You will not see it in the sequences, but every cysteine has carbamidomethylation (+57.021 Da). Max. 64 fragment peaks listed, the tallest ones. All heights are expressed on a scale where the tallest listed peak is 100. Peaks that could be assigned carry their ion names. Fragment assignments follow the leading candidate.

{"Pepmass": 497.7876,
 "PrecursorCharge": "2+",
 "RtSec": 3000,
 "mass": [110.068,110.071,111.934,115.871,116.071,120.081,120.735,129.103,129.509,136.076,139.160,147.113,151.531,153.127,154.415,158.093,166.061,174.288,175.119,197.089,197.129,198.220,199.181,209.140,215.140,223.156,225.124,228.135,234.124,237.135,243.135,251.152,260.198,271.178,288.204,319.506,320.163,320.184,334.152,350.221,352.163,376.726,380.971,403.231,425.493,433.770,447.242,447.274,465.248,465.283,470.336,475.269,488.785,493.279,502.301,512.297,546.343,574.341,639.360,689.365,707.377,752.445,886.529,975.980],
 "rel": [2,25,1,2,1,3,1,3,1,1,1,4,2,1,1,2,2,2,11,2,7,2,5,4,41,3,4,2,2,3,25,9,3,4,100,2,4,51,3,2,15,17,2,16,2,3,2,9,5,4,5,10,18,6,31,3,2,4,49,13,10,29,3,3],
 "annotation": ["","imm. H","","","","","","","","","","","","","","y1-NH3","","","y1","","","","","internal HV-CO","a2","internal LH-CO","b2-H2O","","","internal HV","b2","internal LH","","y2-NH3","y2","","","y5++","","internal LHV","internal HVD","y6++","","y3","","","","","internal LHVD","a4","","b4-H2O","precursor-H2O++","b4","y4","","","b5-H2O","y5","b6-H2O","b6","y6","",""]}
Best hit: ELLHVDLR
Assignment confidence: high, 99%
Other possibilities: nothing close
PTMs: none | Molecular formula: C44H75N13O13 | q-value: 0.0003 | Protein: Probable ATP-dependent 6-phosphofructokinase (PBANKA_0816400, A0A509AID9)

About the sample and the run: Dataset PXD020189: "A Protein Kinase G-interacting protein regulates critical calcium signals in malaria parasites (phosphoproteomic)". The analysed material came from Plasmodium berghei ANKA. Conditions of this sample: strain: ANKA. Digestion was done with trypsin. Spectra were acquired on Orbitrap Fusion Lumos.